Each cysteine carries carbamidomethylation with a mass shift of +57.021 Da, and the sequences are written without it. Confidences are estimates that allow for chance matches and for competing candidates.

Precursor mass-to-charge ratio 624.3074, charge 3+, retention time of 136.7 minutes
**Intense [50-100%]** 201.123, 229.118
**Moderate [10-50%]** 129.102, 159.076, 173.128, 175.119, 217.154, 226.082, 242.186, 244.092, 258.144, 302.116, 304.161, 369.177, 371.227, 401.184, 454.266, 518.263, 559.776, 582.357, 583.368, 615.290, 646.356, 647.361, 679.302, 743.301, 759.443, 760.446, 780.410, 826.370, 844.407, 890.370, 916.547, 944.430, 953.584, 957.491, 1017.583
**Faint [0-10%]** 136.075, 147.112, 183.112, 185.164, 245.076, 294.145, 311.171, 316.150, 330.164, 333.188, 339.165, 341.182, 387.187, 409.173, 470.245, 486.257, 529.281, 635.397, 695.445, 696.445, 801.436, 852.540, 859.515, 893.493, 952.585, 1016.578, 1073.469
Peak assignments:
175.119,y1 +R
333.188,y3 +GT
470.245,y4 +H
844.407,y8
957.491,y9 +L
201.123,b2 +SL
316.150,b3 +D
780.410,y8-CH4SO
893.493,y9-CH4SO
183.112,b2-H2O
173.128,a2
Shortlist:
1. SLDEGVANQLGAM[Oxidation]VHGTR [0.90]
Chemical formula: C76H127N25O28S | Monoisotopic mass: 1869.9003 Da | Explained intensity: 24% | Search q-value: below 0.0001 | From protein: Far upstream element-binding protein 3 isoform X1 (fubp3, A0AC58JIU8) | Protein's organism: Danio rerio | Precursor neutral mass: 1869.900 Da | Stretches of unproven order: S1-L2, E4-Q9, G11-V14, G16-T17

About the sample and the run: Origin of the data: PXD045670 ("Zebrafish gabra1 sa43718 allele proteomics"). Taxonomy: Danio rerio. Protease for the digest: trypsin. Acquisition was done on Q Exactive.